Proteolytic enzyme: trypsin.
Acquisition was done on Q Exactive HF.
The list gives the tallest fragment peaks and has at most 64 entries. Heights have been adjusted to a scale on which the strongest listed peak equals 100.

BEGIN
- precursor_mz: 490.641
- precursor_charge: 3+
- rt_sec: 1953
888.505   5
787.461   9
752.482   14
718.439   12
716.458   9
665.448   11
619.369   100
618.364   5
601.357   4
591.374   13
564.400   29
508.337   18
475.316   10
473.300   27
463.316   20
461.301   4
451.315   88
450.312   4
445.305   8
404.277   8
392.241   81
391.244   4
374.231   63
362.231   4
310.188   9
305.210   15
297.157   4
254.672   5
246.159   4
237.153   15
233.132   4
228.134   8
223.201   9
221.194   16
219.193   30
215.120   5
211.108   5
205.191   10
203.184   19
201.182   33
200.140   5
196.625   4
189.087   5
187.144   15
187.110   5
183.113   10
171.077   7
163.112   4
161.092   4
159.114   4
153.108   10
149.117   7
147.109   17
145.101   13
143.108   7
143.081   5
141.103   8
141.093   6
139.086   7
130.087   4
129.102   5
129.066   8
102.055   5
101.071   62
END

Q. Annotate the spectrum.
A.
y1 +K(+304.21): 451.315
y2 +L: 564.400
y3 +T: 665.448
y4 +S: 752.482
b1 +(+304.21)-S: 392.241
b3 +VQ: 619.369
b4 +V: 718.439
b2-H2O: 473.300
b3-H2O: 601.357
b5-H2O: 787.461
b6-H2O: 888.505
a2: 463.316
a3: 591.374
internal ST-CO: 161.092
internal ST-H2O: 171.077
internal ST: 189.087
internal VQ-CO: 200.140
internal VQ: 228.134
Imm-Q: 101.071
intact tag: 305.210

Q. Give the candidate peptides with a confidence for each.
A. (+304.21)-SVQVSTLK(+304.21)
ID confidence: 0.99

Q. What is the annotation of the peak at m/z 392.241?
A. The peak at m/z 392.241 is assigned to b1, which represents the first residue (S), charge 1+.

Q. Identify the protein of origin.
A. Actin-related protein 2/3 complex subunit (A0A8C2Y2V7), residues 269 to 276 (shared; other genes: 6).

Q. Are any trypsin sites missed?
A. Missed sites: 0.